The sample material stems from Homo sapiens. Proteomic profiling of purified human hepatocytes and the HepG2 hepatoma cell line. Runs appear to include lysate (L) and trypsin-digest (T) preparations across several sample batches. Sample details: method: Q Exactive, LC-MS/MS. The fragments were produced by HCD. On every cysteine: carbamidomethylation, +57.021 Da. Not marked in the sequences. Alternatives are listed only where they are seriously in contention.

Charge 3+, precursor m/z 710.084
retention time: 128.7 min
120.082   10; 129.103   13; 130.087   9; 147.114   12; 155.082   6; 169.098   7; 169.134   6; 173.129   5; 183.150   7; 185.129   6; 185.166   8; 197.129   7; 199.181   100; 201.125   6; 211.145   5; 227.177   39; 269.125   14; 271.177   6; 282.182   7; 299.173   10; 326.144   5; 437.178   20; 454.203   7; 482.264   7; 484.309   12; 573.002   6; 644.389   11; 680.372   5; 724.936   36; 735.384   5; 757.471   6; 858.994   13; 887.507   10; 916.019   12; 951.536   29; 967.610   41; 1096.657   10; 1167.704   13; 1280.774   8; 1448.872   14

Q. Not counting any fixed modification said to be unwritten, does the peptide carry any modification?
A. No modifications to list.

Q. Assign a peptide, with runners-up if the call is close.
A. LIAGGPGNPALAEPLIQNVRK, high

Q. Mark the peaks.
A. 129.103 (y1-H2O) | 130.087 (y1-NH3) | 147.114 (y1) | 155.082 (internal GP) | 169.098 (internal PA) | 183.150 (internal PL-CO) | 185.129 (internal IA) | 199.181 (a2) | 211.145 (internal PL) | 227.177 (b2) | 269.125 (internal PGN) | 282.182 (internal PAL) | 299.173 (internal IAGG) | 482.264 (internal PALAE) | 484.309 (y8^2) | 644.389 (y5) | 680.372 (b8) | 724.936 (y13^2) | 757.471 (y6) | 858.994 (y16^2) | 887.507 (y17^2) | 916.019 (y18^2) | 951.536 (y19^2) | 967.610 (y8) | 1096.657 (y9) | 1280.774 (y11) | 1448.872 (y13)

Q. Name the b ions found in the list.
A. b2 and b8.